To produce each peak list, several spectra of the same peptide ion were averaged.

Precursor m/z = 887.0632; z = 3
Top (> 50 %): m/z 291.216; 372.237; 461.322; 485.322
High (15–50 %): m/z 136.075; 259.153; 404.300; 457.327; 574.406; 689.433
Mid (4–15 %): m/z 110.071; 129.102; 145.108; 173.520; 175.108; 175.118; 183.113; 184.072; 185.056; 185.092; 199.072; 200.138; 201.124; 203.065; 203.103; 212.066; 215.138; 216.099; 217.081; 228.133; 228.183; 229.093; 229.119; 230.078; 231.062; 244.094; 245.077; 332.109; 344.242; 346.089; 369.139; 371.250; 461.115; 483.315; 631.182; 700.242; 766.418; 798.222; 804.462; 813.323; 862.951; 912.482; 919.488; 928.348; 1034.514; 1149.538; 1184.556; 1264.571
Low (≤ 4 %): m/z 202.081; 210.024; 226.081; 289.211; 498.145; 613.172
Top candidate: (+144.10)-NILPS(+79.97)DSSEDLDDDDDDLGLK(+144.10)
ID confidence: 60%
Runners-up: (+144.10)-NILPSDS(+79.97)SEDLDDDDDDLGLK(+144.10) (prob. 25%); (+144.10)-NILPSDSS(+79.97)EDLDDDDDDLGLK(+144.10) (prob. 10%)
Labelled peaks for the leading candidate: whole tag at 145.108, int DS-H2O at 185.056, int SE-H2O at 199.072, int DL-CO at 201.124, int DS at 203.065, int SE at 217.081, int DL at 229.119, int DD at 231.062, int ED at 245.077, b_1 at 259.153, y_1 at 291.216, int SED at 332.109, a_2 at 344.242, int DDD at 346.089, b_2 at 372.237, y_2 at 404.300, a_3 at 457.327, int DDDD at 461.115, y_3 at 461.322, b_3 at 485.322, y_4 at 574.406, y_5 at 689.433, b_6-H3PO4 at 766.418, y_6 at 804.462, y_7 at 919.488, y_8 at 1034.514, y_9 at 1149.538, b_10-H3PO4 at 1184.556, y_10 at 1264.571

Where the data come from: The material is from Plasmodium falciparum. Fragmentation | HCD.